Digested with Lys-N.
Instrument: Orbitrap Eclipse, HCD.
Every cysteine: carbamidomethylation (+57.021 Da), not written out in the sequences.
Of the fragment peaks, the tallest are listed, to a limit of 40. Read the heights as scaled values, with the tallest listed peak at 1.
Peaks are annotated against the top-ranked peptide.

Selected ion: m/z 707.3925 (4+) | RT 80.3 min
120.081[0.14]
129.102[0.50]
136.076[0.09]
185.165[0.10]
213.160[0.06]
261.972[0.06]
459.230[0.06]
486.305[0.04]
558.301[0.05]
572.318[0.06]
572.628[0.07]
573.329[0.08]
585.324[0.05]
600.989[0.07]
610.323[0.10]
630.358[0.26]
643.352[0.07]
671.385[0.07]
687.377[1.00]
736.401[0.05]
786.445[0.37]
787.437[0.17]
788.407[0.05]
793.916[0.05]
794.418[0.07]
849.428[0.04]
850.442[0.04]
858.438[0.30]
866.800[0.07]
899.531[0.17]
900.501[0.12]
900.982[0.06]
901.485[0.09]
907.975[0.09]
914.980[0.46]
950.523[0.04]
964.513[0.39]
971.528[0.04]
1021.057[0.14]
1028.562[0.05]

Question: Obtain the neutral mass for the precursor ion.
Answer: A neutral mass of 2825.541 Da follows from (m/z − 1.00728) × 4.

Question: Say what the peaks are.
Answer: y4 (486.305), y6 (630.358), y7 (687.377), y8 (786.445), y9 (899.531), b5 (585.324), b9 (1028.562), b13²⁺ (736.401), b14²⁺ (793.916), b15²⁺ (858.438), b15³⁺ (572.628), b16²⁺ (914.980), b16³⁺ (610.323), b17²⁺ (964.513), b17³⁺ (643.352), b18²⁺ (1021.057), b24³⁺ (866.800), b15-H2O²⁺ (849.428), VL-CO internal (185.165), VL internal (213.160), b14²⁺ M+1 (794.418)

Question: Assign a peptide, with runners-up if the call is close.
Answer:
* KVLEDSDLKKSDIDEIVLVGGSTRIP [0.99]

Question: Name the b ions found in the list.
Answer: b5, b9, b13, b14, b15, b16, b17, b18 and b24.